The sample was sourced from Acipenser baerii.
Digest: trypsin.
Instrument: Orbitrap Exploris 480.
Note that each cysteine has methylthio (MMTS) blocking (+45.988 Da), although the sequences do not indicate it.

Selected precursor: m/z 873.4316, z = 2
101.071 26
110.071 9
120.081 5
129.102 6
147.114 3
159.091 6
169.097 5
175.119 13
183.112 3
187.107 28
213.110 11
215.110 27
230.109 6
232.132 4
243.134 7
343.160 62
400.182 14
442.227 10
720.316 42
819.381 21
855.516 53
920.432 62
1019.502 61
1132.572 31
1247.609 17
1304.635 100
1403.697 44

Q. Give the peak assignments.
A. 720.316 [y6]; 819.381 [y7 +V]; 920.432 [y8 +T]; 1019.502 [y9 +V]; 1132.572 [y10 +I]; 1247.609 [y11 +D]; 1304.635 [y12 +G]; 1403.697 [y13 +V]; 343.160 [b3 +DVQ]; 442.227 [b4 +V]; 187.107 [a2]; 400.182 [QVGD internal]; 101.071 [immonium Q]

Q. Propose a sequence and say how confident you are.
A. DVQVGDIVTVGECRPL, very strong

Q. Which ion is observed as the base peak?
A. m/z: 1304.635 | Ion: y12 | Description: the last 12 residues (GDIVTVGECRPL), charge 1+

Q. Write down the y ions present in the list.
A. y6, y7, y8, y9, y10, y11, y12 and y13.

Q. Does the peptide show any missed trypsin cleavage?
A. The peptide contains none.